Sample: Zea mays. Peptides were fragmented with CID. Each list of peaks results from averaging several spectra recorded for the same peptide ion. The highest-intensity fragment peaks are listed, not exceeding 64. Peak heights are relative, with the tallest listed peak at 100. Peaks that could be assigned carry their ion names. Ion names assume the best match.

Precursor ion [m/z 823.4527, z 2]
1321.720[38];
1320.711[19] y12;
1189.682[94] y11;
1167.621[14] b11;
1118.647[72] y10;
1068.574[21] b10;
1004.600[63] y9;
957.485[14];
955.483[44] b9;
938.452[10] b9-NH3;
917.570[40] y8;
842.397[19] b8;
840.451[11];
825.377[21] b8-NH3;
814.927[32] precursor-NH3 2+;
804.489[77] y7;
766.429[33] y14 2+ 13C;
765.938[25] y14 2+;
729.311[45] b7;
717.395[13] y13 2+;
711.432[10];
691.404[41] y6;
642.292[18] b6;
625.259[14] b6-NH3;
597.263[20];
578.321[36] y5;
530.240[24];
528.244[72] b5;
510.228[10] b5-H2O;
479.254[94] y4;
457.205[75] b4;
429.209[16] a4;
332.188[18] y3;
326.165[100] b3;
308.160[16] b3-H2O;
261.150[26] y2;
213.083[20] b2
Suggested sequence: DPLMANSIILVFANK, high
Modified residues: none
Formula: C75H124N18O21S
Calculated monoisotopic mass: 1644.8909 Da
Share of listed intensity explained: 91%
Residues whose order the peaks leave open: N14-K15